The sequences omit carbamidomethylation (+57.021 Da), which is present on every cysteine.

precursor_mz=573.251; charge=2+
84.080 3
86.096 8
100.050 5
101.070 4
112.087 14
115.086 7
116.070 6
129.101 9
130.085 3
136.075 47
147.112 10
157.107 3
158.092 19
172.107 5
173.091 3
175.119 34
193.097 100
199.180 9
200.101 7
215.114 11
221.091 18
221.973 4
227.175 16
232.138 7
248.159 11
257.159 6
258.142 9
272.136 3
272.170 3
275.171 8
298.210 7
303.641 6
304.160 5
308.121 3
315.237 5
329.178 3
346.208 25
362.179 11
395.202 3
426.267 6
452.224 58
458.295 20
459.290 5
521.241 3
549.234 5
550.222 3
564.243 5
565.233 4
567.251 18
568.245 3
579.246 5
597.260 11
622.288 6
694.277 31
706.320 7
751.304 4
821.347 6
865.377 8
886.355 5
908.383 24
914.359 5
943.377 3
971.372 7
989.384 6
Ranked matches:
* GYSDRDGYGR [99%]
Modifications: none | Elemental formula: C47H68N16O18 | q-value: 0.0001 | From protein: RNA-binding motif protein, X chromosome (RBMX, P38159) | Protein positions: 259-268 | Precursor neutral mass: 1144.487 Da | Order not shown by the fragments: G1-Y2
Interpreted peaks:
112.09: immonium R-17
136.08: immonium Y
157.11: y1-18
158.09: y1-17
175.12: y1
193.10: a2
215.11: y2-17
221.09: b2
232.14: y2
272.14: internal DR
308.12: b3
362.18: y6^2+
395.20: y3
452.22: y4
549.23: y5-18
550.22: y5-17
564.24: p-18^2+
567.25: y5
579.25: b5
694.28: b6
706.32: y6-17
751.30: b7
821.35: y7-17
908.38: y8-17
914.36: b8

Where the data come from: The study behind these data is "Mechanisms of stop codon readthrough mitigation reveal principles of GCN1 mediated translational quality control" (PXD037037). The study's record names Caenorhabditis elegans and Homo sapiens. Proteins were digested with trypsin. The fragmentation method was HCD, and the measurements were made on Q Exactive HF.